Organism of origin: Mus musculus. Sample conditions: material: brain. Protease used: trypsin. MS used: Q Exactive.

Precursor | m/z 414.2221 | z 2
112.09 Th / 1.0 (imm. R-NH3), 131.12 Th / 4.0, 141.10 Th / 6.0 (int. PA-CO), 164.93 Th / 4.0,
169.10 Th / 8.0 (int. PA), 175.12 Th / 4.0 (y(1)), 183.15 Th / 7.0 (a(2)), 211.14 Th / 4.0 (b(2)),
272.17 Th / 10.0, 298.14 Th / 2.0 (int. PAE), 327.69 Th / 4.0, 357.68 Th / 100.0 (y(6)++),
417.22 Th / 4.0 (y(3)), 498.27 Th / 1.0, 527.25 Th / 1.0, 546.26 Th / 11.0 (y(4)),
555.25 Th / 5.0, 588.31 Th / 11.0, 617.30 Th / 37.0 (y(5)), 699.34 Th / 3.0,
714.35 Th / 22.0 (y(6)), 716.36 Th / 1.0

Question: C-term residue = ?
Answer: R (arginine).

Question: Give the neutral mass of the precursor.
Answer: The m/z less the proton mass (1.00728), all multiplied by 2, is 826.430 Da.

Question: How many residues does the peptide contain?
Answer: It has 7 residues.

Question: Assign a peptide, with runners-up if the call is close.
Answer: LPAENQR (0.99)

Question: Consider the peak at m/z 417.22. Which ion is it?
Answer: The annotation at m/z 417.22 is y(3), which stands for the last 3 residues (NQR), charge 1+.

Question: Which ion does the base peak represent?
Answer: What appears at m/z 357.68 is y(6)++, namely the last 6 residues (PAENQR), charge 2+.

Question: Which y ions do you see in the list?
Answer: y1, y3, y4, y5 and y6.